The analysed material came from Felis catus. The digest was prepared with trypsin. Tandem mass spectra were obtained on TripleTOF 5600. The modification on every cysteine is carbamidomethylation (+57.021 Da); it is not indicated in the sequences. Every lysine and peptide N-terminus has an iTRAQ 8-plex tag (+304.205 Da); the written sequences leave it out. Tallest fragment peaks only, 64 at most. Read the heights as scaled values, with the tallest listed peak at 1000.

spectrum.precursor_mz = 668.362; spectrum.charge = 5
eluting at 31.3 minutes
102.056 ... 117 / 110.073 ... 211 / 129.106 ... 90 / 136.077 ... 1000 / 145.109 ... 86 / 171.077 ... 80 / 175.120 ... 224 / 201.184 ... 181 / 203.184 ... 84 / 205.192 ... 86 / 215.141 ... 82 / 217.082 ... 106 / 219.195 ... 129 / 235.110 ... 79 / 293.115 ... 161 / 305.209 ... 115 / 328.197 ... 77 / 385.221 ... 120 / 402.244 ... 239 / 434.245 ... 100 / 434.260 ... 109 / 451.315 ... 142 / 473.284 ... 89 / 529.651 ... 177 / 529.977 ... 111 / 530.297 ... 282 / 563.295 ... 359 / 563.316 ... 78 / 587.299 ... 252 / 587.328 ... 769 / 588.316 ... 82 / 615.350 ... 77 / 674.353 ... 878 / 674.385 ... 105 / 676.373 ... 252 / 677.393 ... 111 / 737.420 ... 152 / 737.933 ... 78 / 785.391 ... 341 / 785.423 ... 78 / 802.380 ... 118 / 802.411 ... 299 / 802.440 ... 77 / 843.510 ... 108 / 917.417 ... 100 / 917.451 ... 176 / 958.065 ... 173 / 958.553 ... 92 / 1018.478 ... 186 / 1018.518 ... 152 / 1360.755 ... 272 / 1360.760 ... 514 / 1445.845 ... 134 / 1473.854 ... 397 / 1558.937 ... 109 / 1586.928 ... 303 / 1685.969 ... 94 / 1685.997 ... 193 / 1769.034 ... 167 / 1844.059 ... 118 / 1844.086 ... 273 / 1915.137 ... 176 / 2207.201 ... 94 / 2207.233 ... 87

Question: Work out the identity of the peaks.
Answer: 175.120 y(1) +R, 402.244 y(4) +GGL, 473.284 y(5) +A, 530.297 y(6) +G, 587.328 y(7) +G, 674.353 y(8) +S, 802.411 y(9) +Q, 917.451 y(10) +D, 1018.478 y(11) +T, 434.260 b(1) +E, 563.295 b(2) +E, 676.373 b(3) +I, 1360.760 b(6) +HKD, 1473.854 b(7) +L, 737.420 b(7)^2, 1586.928 b(8) +L, 529.651 b(8)^3, 1685.997 b(9) +V, 843.510 b(9)^2, 1844.086 b(11) +TG, 1915.137 b(12) +A, 958.065 b(12)^2, 2207.201 b(14) +YE, 328.197 y(3)-NH3, 385.221 y(4)-NH3, 785.391 y(9)-NH3, 1769.034 b(10)-H2O, 1445.845 a(7), 1558.937 a(8), 217.082 int TD, 102.056 Imm-E, 110.073 Imm-H, 136.077 Imm-Y

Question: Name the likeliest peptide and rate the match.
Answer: EEIHKDLLVTGAYEITDQSGGAGGLR
Certainty: 99%
Next best: none